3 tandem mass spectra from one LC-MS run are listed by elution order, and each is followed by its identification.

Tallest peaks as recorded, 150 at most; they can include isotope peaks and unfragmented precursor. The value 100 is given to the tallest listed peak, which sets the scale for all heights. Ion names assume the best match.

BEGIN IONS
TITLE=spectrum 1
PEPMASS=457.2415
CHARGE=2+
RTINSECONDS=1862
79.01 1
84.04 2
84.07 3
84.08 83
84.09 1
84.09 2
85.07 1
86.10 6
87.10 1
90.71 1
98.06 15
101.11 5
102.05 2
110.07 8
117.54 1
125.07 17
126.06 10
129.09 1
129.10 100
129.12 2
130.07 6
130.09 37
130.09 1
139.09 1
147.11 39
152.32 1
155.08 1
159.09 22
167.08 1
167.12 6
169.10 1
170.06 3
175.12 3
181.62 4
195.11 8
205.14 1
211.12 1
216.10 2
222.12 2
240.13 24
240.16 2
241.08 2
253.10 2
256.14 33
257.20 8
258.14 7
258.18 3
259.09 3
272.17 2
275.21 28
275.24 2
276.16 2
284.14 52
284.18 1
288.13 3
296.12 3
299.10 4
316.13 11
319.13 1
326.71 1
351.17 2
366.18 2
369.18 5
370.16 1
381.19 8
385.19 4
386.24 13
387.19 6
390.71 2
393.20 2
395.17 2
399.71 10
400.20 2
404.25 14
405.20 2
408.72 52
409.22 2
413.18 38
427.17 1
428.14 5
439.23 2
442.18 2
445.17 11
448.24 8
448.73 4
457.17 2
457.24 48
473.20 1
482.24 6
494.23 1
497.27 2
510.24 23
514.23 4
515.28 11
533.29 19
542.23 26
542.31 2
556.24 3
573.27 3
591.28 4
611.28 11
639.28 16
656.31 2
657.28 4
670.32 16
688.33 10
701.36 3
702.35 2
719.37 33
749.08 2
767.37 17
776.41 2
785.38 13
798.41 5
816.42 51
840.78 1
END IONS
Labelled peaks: 147.11 y1, 275.21 y2, 404.25 y3, 533.29 y4, 719.37 y5, 816.42 y6, 408.72 y6^2, 195.11 b2, 381.19 b3, 510.24 b4, 639.28 b5, 767.37 b6, 129.10 y1-H2O, 130.09 y1-NH3, 257.20 y2-H2O, 258.18 y2-NH3, 386.24 y3-H2O, 515.28 y4-H2O, 258.14 y4-H2O^2, 701.36 y5-H2O, 702.35 y5-NH3, 798.41 y6-H2O, 399.71 y6-H2O^2, 400.20 y6-NH3^2, 167.12 a2, 482.24 a4, 611.28 a5, 448.24 parent-H2O^2, 448.73 parent-NH3^2, 457.24 parent^2, 241.08 int. EE-H2O, 256.14 int. PW-CO, 259.09 int. EE, 284.14 int. PW, 288.13 int. WE-CO, 316.13 int. WE, 369.18 int. EEK-H2O, 387.19 int. EEK, 395.17 int. PWE-H2O, 413.18 int. PWE, 445.17 int. WEE, 542.23 int. PWEE, 573.27 int. WEEK, 670.32 int. PWEEK, 84.04 imm(E-H2O), 84.08 imm(K-NH3), 101.11 imm(K), 102.05 imm(E), 159.09 imm(W), 409.22 y6^2 M+1
Match: PPWEEKK
ID confidence: secure
PTMs: none | Molecular formula: C43H64N10O12 | Theoretical neutral mass: 912.4705 Da

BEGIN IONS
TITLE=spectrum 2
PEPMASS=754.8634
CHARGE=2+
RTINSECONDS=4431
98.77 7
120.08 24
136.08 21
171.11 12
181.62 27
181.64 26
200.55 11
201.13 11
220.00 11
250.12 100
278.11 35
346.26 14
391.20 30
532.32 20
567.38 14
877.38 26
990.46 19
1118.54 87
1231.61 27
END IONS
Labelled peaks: 532.32 y5, 877.38 y8, 990.46 y9, 1118.54 y11, 1231.61 y12, 278.11 b2, 391.20 b3, 250.12 a2, 171.11 int. LG, 136.08 imm(Y)
Match: NYLGALDDDGNLTK
ID confidence: probable
PTMs: none | Molecular formula: C64H101N17O25 | Theoretical neutral mass: 1507.7155 Da

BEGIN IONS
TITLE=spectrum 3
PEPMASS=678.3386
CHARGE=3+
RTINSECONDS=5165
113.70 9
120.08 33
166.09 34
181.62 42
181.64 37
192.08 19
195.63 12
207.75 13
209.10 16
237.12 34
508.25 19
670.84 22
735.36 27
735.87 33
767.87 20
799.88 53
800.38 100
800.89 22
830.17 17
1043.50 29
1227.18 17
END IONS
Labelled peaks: 166.09 y1, 237.12 y2, 209.10 b2, 508.25 b5, 1043.50 b9, 670.84 b12^2, 735.36 b13^2, 799.88 b14^2, 120.08 imm(F), 735.87 b13^2 M+1, 800.38 b14^2 M+1, 800.89 b14^2 M+2
Match: AHEAVKPYM[+15.9949]PTVEEVVAF
ID confidence: probable
PTMs: oxidation on M9 | Molecular formula: C93H141N21O28S | Theoretical neutral mass: 2031.9976 Da | Protein: Glutathione S-transferase U13 (GSTU13, Q9FUS6)

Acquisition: The sample under study is from Arabidopsis thaliana. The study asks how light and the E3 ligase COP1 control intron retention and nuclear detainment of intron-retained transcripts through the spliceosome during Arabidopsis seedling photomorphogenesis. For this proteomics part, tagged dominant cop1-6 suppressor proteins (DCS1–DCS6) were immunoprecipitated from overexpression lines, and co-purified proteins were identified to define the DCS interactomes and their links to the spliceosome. Recorded for this sample: genotype: DCS1 overexpression (YFP tag); treatment: immunoprecipitation bait DCS1 (YFP tag). Digested with trypsin. The instrument was Orbitrap Fusion, and the fragmentation method was HCD.